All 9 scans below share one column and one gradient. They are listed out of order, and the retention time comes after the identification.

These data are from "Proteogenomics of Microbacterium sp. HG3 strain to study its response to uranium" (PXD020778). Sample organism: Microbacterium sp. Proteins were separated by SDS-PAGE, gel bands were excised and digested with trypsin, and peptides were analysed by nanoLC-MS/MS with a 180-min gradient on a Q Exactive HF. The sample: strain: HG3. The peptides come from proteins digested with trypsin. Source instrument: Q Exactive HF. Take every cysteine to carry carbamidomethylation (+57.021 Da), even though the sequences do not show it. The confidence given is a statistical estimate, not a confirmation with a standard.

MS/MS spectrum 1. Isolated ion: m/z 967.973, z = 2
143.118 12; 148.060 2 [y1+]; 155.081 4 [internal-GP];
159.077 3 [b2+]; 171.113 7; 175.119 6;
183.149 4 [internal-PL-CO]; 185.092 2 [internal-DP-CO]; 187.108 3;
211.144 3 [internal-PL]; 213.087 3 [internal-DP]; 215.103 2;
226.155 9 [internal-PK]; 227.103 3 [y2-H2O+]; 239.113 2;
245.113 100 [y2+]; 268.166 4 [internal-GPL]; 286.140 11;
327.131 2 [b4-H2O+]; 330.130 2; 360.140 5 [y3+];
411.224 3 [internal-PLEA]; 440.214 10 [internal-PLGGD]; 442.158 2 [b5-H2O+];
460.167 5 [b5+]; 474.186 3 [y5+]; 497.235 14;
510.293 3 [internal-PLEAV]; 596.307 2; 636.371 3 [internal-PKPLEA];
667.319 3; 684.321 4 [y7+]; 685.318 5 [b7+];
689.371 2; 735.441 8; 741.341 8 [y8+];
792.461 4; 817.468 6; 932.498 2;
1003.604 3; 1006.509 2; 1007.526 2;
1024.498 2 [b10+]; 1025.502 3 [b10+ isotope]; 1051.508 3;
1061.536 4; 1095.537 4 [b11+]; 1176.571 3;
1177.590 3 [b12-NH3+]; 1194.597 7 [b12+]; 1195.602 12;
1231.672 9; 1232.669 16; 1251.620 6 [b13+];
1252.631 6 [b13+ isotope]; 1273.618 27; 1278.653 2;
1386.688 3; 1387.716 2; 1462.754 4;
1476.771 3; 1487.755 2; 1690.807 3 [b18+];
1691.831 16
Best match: TGADDPKPLEAVGPLGGDPE
ID confidence: 0.99
Another precursor seems to contribute: GIDVDDVTHVINHTIPDEDKTYLHR [z=3] - b2+ 171.113, y1+ 175.119, b3+ 286.140, y5+ 689.371, y6+ 817.468, y7+ 932.498, b10+ 1051.508, y8+ 1061.536, y9+ 1176.571, y10+ 1273.618, y12+ 1487.755
Eluted at 65.4 min

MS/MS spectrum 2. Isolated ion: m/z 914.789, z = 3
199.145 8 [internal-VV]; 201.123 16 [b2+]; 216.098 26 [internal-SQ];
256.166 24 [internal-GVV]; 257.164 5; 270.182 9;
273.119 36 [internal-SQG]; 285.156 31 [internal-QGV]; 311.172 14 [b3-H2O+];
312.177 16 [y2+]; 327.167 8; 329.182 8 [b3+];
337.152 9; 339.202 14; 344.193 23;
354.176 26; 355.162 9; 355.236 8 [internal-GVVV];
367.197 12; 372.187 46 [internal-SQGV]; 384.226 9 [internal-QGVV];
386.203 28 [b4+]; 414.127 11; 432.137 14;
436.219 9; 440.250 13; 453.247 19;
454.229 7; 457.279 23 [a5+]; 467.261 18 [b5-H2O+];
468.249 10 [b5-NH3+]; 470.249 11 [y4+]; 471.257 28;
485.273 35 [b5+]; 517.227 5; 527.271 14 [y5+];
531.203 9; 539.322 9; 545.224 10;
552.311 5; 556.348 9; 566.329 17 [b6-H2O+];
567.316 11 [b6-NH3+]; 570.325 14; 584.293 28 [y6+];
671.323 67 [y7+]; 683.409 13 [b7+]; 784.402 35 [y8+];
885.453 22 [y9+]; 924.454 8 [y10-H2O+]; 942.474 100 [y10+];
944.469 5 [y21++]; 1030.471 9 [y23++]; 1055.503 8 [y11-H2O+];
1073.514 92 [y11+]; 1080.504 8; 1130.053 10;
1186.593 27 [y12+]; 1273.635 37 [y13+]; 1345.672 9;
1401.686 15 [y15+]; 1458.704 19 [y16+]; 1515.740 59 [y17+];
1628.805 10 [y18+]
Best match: ISQGVVVGDGSDIGGGASIMGTLSGGGTHR
ID confidence: 0.99
Eluted at 72.2 min

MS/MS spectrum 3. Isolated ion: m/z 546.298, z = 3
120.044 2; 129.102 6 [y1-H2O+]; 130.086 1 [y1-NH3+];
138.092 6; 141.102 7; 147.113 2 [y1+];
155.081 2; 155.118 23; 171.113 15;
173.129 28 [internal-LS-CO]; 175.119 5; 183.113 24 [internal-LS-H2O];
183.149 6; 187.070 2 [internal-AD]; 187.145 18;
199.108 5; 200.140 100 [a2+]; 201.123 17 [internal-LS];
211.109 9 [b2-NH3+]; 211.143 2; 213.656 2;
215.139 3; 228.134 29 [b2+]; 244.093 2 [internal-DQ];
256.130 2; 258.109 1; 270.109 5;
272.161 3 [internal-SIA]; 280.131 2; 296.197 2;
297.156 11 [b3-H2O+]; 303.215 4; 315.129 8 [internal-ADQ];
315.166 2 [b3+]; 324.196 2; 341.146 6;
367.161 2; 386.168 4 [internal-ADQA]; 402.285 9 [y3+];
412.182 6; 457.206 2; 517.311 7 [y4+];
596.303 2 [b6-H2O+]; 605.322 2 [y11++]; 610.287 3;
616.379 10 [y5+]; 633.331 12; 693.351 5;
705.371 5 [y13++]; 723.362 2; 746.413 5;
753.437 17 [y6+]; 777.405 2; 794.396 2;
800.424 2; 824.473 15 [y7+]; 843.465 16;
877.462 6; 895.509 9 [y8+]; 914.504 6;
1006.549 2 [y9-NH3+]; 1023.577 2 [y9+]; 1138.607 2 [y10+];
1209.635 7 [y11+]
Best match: NLSIADQAAHVDRVK
ID confidence: 0.99
Another precursor seems to contribute: TPPGDAAIAPLSGGEKR [z=3] - y1+ 175.119, b2+ 199.108, y2+ 303.215, b7+ 610.287, y6+ 633.331, y7+ 746.413, y8+ 843.465, y9+ 914.504
Eluted at 27.3 min

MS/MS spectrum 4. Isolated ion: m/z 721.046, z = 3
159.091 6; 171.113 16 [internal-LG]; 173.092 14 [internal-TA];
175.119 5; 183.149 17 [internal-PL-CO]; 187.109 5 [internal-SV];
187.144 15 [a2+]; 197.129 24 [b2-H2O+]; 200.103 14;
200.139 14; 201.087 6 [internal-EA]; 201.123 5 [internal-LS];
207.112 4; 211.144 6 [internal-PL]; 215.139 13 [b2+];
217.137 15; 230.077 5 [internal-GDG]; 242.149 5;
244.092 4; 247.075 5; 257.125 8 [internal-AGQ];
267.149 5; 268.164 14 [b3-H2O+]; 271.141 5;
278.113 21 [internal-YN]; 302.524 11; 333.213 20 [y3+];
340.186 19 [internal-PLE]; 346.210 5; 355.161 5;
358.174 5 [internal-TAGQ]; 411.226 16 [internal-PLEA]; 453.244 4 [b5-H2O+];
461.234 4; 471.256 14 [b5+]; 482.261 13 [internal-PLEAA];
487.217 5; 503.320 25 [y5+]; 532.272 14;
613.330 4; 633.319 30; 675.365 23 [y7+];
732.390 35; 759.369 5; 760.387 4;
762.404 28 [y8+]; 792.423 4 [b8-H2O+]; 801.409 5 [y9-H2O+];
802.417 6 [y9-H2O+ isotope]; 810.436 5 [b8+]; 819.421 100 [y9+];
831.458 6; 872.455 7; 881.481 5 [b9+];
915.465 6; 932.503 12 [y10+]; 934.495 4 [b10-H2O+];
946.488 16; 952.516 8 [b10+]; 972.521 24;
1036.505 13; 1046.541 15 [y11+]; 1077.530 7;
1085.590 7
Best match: LTAGQPLEAAYNLGSGDGLSVK
ID confidence: 0.99
Eluted at 80.2 min

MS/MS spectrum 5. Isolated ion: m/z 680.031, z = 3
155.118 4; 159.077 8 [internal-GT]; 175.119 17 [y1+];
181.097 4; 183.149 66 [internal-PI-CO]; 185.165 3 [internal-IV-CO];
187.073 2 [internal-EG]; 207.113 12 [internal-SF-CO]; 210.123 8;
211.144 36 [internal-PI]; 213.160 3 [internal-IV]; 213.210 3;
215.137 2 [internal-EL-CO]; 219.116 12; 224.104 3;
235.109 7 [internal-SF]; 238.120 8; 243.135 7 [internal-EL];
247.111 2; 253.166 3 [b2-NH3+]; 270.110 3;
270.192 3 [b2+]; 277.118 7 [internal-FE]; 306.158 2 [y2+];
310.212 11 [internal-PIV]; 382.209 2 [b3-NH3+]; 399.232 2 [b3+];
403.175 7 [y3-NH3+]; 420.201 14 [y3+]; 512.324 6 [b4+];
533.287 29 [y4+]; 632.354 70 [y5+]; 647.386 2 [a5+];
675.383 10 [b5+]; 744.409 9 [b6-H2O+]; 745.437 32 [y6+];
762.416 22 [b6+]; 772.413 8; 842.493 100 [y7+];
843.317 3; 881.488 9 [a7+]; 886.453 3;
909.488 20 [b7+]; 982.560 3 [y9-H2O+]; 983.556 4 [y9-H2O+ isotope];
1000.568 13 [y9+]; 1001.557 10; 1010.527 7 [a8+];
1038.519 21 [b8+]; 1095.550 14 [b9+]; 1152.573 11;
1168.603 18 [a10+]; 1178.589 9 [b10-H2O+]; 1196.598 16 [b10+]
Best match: LRELYSFEGTPIVINMR
ID confidence: 0.99
Eluted at 81.0 min

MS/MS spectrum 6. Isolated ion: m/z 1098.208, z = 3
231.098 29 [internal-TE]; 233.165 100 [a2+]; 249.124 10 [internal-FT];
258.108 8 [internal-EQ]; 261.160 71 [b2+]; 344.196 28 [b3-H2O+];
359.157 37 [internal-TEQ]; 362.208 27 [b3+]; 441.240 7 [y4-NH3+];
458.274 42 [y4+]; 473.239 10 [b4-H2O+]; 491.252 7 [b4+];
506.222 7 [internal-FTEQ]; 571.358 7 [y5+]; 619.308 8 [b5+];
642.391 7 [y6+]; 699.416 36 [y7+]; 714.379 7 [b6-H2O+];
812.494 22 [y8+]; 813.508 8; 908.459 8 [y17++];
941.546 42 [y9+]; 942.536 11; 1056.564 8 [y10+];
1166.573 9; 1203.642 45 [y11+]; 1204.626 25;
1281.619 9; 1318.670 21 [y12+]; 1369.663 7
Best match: LFTEQLDDWTLDGGRQVDFDELGALPVSR
ID confidence: 0.99
Eluted at 111.1 min

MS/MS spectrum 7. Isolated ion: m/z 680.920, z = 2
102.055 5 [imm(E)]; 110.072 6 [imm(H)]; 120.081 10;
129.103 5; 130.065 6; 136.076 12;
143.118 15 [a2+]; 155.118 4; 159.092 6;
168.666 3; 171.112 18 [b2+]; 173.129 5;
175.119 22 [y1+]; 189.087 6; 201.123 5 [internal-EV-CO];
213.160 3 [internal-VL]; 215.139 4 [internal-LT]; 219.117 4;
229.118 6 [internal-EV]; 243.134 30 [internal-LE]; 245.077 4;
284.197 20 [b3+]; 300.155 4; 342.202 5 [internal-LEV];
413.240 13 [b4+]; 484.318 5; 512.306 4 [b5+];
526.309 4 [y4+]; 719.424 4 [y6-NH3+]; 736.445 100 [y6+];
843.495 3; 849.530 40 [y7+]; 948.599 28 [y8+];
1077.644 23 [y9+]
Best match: GLLEVLPLTHIR
ID confidence: 0.99
Eluted at 81.3 min

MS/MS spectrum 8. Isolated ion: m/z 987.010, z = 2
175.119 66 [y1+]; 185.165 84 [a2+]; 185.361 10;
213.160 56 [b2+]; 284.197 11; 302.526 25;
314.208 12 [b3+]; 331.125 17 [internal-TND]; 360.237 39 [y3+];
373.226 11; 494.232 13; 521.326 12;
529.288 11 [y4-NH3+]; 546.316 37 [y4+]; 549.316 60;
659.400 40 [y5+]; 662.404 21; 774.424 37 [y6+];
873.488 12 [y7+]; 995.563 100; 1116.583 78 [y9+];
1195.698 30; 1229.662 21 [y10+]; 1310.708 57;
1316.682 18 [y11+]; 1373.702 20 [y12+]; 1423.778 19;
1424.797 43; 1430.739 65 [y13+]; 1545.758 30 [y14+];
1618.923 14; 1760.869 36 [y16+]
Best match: VITNDGGSIENVDIWGKR
ID confidence: 0.99
Another precursor seems to contribute: VAIAGHIDTVPINANLPTR [z=2] - b3+ 284.197, b6+ 549.316, y9+ 995.563, y12+ 1310.708
Eluted at 59.7 min

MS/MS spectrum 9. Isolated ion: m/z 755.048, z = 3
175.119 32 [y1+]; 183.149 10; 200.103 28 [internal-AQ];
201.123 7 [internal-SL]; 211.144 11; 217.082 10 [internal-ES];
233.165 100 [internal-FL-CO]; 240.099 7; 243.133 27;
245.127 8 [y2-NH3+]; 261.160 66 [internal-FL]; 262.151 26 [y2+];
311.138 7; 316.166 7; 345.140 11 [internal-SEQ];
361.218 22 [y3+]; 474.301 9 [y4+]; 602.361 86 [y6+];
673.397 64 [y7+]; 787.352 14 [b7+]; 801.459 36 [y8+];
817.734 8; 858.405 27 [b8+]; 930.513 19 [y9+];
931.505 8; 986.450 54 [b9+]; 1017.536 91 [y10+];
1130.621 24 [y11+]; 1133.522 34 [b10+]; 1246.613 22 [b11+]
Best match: EGDRESLAQFLSEQAGALVSR
ID confidence: 0.99
Eluted at 99.9 min